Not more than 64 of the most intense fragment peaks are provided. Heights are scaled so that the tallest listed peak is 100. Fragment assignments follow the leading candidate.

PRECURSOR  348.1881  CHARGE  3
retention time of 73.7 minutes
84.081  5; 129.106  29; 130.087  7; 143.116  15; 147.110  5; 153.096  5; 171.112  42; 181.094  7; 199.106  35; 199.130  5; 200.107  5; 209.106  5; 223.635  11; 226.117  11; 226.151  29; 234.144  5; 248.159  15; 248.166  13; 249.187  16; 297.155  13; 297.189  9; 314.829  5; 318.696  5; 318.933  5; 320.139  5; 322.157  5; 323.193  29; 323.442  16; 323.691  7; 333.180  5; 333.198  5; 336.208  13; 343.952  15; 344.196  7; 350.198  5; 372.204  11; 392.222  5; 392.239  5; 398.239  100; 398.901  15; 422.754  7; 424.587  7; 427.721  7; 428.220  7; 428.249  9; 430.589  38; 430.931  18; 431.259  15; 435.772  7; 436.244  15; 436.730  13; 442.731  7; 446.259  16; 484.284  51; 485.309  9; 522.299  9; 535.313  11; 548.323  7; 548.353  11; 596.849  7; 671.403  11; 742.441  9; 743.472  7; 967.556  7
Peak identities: 147.110 y_1, 234.144 y_2, 436.244 y_4, 535.313 y_5, 372.204 y_7^2, 436.730 y_8^2, 171.112 b_1, 130.087 y_1-NH3, 427.721 y_8-H2O^2, 428.220 y_8-NH3^2, 143.116 a_1, 84.081 imm(K-NH3)
Best match: (+57.02)-LEAHVTTSK (85%) or another sequence or form (15%)
Molecular formula: C44H75N13O16
Theoretical neutral mass: 1041.5455 Da
Precursor error: -2.9 ppm
Matched intensity: 17%
Cleavages seen: 6 of 8
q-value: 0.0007
Residues the ladder does not order: A3-H4

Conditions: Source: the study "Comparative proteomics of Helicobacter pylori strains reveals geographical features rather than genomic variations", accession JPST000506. The sample: organism: Helicobacter pylori. Proteins were digested with trypsin.